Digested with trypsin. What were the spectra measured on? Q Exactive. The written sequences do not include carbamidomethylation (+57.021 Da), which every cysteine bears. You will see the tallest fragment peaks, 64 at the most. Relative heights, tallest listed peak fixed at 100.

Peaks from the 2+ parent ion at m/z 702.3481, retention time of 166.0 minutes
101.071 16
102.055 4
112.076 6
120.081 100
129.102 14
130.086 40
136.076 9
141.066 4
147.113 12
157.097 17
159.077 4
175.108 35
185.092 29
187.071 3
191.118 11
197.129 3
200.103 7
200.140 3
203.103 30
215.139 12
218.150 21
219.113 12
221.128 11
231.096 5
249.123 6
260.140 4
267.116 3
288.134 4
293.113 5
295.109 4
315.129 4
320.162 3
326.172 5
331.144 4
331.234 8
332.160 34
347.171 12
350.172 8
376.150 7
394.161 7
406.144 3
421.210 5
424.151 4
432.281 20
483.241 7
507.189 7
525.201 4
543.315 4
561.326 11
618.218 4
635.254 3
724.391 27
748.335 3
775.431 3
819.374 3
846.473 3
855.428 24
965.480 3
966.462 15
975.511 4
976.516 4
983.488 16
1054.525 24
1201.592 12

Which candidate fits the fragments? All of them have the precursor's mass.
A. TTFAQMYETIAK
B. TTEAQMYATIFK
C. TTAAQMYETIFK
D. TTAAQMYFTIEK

Choice A, TTFAQMYETIAK.

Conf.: high, 99%
Fragment matches: 120.08 = immonium F, 130.09 = y1-NH3, 175.11 = a2, 332.16 = b3-H2O, 203.10 = b2, 185.09 = b2-H2O, 724.39 = y6, 855.43 = y7, 1054.53 = y9, 218.15 = y2, 432.28 = y4, 983.49 = y8, 101.07 = immonium Q, 966.46 = y8-NH3, 129.10 = y1-H2O, 215.14 = int(TI), 1201.59 = y10, 147.11 = y1, 219.11 = int(FA), 347.17 = int(FAQ), 191.12 = int(FA-CO), 561.33 = y5, 221.13 = int(TF-CO), 136.08 = immonium Y, 331.23 = y3, 350.17 = b3, 483.24 = y8-H2O(2+), 200.10 = int(AQ), 376.15 = int(YET-H2O), 394.16 = int(YET), 249.12 = int(TF), 231.10 = int(ET), 293.11 = int(YE), 421.21 = b4, 424.15 = int(MYE), 331.14 = int(AQM), 295.11 = int(MY), 543.32 = y5-H2O, 525.20 = int(MYET), 102.06 = immonium E, 197.13 = int(TI-H2O), 200.14 = y2-H2O, 406.14 = int(MYE-H2O), 320.16 = int(TFA), 267.12 = int(MY-CO), 965.48 = y8-H2O